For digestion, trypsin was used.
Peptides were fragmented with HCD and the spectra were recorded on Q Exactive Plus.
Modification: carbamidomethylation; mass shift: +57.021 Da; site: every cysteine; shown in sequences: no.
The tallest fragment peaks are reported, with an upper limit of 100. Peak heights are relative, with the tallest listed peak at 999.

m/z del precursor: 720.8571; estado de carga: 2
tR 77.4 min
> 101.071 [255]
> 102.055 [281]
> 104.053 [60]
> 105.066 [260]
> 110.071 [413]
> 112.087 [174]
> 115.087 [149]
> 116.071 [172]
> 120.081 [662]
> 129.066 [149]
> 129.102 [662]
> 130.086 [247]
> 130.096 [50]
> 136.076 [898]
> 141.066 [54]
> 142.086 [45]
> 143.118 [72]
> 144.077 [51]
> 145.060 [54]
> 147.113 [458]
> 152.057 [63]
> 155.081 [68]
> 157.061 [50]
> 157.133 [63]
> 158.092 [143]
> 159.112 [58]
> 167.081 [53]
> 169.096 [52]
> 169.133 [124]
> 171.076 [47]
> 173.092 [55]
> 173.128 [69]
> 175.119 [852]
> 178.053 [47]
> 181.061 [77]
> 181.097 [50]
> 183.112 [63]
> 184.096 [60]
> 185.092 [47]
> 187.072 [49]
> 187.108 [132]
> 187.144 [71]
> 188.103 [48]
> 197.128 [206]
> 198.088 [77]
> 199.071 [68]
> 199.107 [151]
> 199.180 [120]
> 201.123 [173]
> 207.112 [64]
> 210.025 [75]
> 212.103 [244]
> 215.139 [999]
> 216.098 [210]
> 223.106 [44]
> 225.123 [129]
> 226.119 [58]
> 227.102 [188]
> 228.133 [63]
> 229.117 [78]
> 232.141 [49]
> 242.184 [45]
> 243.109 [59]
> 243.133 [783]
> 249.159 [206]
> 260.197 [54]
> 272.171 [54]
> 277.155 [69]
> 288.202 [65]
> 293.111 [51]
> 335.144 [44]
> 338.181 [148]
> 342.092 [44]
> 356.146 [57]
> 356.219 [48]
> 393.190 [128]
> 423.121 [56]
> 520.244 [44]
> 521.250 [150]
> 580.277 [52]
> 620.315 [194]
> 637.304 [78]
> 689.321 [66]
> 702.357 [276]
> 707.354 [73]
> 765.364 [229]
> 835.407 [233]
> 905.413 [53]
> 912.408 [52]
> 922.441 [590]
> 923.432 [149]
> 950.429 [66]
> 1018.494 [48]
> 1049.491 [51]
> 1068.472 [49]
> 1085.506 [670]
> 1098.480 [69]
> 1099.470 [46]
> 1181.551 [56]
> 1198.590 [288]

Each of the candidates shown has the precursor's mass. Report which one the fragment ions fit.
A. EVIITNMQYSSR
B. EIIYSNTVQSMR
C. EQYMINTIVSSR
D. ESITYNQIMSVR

Answer: B

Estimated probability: 90%
Fragment assignments: y1+ +R 175.12 | y3+ +SM 393.19 | y4+ +Q 521.25 | y5+ +V 620.32 | y7+ +NT 835.41 | y8+ +S 922.44 | y9+ +Y 1085.51 | y10+ +I 1198.59 | b2+ +EI 243.13 | b3+ +I 356.22 | y1-NH3+ 158.09 | y8-NH3+ 905.41 | y9-NH3+ 1068.47 | y10-NH3+ 1181.55 | b2-H2O+ 225.12 | a1+ 102.06 | a2+ 215.14 | int. TV-CO 173.13 | int. TV-H2O 183.11 | int. NT-CO 188.10 | int. NT-H2O 198.09 | int. TV 201.12 | int. NT 216.10 | int. VQ 228.13 | int. IY-CO 249.16 | int. IY 277.16 | Imm-Q 101.07 | Imm-M 104.05 | Imm-R-NH3 112.09 | Imm-Y 136.08